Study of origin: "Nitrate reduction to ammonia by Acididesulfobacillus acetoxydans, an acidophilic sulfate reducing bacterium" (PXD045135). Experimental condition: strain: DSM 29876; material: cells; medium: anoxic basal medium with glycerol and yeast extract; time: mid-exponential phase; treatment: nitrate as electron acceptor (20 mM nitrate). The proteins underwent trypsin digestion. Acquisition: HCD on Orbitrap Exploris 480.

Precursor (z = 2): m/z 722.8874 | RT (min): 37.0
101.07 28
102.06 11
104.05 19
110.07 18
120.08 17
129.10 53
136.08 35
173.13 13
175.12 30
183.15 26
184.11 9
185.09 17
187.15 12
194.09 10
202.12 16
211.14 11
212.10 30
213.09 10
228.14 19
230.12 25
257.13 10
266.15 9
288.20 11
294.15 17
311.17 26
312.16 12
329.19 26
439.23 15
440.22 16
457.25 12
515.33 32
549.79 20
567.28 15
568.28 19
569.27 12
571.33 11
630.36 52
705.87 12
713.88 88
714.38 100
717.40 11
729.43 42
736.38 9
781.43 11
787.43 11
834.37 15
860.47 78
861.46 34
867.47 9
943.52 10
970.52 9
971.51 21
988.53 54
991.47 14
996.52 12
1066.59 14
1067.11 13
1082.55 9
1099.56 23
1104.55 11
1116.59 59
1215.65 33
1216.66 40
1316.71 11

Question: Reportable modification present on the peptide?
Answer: None.

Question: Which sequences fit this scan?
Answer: QTVQQMVDQVLR, 99%

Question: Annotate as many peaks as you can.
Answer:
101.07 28 a_1
102.06 11 ?
104.05 19 M immonium
110.07 18 ?
120.08 17 ?
129.10 53 ?
136.08 35 ?
173.13 13 ?
175.12 30 y_1
183.15 26 ?
184.11 9 ?
185.09 17 ?
187.15 12 ?
194.09 10 ?
202.12 16 a_2
211.14 11 ?
212.10 30 b_2-H2O
213.09 10 b_2-NH3
228.14 19 int(VQ)
230.12 25 b_2
257.13 10 int(QQ)
266.15 9 ?
288.20 11 y_2
294.15 17 ?
311.17 26 b_3-H2O
312.16 12 b_3-NH3
329.19 26 b_3
439.23 15 b_4-H2O
440.22 16 b_4-NH3
457.25 12 b_4
515.33 32 y_4
549.79 20 y_9-H2O++
567.28 15 b_5-H2O
568.28 19 b_5-NH3
569.27 12 ?
571.33 11 ?
630.36 52 y_5
705.87 12 ?
713.88 88 precursor-H2O++
714.38 100 precursor-NH3++
717.40 11 ?
729.43 42 y_6
736.38 9 ?
781.43 11 ?
787.43 11 ?
834.37 15 ?
860.47 78 y_7
861.46 34 ?
867.47 9 ?
943.52 10 ?
970.52 9 y_8-H2O
971.51 21 y_8-NH3
988.53 54 y_8
991.47 14 ?
996.52 12 ?
1066.59 14 ?
1067.11 13 ?
1082.55 9 ?
1099.56 23 y_9-NH3
1104.55 11 ?
1116.59 59 y_9
1215.65 33 y_10
1216.66 40 y_10 iso1
1316.71 11 y_11